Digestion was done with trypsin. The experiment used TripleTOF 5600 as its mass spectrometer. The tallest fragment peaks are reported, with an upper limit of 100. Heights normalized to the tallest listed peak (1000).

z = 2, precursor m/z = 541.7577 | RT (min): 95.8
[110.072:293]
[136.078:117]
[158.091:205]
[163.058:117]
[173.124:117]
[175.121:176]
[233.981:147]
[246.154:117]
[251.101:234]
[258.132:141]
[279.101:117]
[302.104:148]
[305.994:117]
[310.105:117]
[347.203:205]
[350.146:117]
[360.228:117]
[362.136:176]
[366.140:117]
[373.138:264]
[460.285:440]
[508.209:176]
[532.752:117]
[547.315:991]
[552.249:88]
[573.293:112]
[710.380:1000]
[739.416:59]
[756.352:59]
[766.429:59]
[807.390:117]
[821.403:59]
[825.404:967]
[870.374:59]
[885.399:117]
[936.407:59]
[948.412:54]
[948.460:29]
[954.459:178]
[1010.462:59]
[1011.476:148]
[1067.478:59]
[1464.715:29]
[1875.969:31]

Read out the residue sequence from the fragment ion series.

The precursor appears at m/z 541.7577 with charge 2+; its neutral mass is 1081.501 Da.

The y series goes from the C-terminus, and its starting value is water plus a proton (19.018):
y1 175.121: +156.103 = R
y2 246.154: +71.033 = A
y3 347.203: +101.049 = T
y4 460.285: +113.082 = L/I
y5 547.315: +87.030 = S
y6 710.380: +163.065 = Y
y7 825.404: +115.024 = D
y8 954.459: +129.055 = E
y9 1011.476: +57.017 = G
From the last y ion up to MH+: 71.03 = A

We match the spectrum to AGEDYSLTAR, calculated mass 1081.504 Da. These steps cannot tell L from I.

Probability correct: 0.99
Interpreted peaks: 710.380 [y6], 547.315 [y5], 825.404 [y7], 460.285 [y4], 373.138 [b4], 251.101 [YS internal], 158.091 [y1-NH3], 347.203 [y3], 954.459 [y8], 175.121 [y1], 1011.476 [y9], 136.078 [immonium Y], 246.154 [y2], 532.752 [precursor-H2O++], 807.390 [y7-H2O]